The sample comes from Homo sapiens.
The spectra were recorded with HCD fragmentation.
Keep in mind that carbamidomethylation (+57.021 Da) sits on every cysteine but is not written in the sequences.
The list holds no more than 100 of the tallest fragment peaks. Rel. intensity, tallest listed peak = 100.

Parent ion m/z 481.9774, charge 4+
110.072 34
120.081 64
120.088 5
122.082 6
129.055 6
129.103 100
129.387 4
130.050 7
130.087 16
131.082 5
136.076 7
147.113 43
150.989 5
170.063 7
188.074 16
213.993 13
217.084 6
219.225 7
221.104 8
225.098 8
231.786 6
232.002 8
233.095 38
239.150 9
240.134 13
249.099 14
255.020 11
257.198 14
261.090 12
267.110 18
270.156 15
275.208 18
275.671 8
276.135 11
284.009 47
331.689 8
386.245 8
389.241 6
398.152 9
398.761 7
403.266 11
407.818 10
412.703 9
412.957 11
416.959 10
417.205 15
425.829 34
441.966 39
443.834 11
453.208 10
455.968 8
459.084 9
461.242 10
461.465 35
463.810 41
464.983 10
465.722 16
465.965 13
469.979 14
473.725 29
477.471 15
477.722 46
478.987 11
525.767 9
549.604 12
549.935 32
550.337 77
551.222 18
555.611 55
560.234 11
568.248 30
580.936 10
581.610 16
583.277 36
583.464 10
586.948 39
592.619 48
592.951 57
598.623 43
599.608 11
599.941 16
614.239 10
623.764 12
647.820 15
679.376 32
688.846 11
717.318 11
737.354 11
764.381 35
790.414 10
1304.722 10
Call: MEHSFKDENQEFQKK
Reliability: 0.99
Elemental formula: C83H125N23O28S; Explained intensity: 46%; Bond coverage: 11 of 14; From protein: Guanylate-binding protein 6 (GBP6, Q6ZN66); Residues: 368-382; Protein's organism: Homo sapiens; Observed mass: 1923.880 Da
Fragment matches:
147.11,y1
275.21,y2
403.27,y3
550.34,y4
275.67,y4++
679.38,y5
461.24,y7++
525.77,y8++
583.28,y9++
764.38,y12++
555.61,y13+++
416.96,y13++++
598.62,y14+++
261.09,b2
398.15,b3
623.76,b10++
129.10,y1-H2O
130.09,y1-NH3
257.20,y2-H2O
386.25,y3-NH3
790.41,y6-NH3
614.24,b5-H2O
551.22,b9-NH3++
233.10,a2
477.47,prec-H2O++++
477.72,prec-NH3++++
110.07,Imm-H
120.08,Imm-F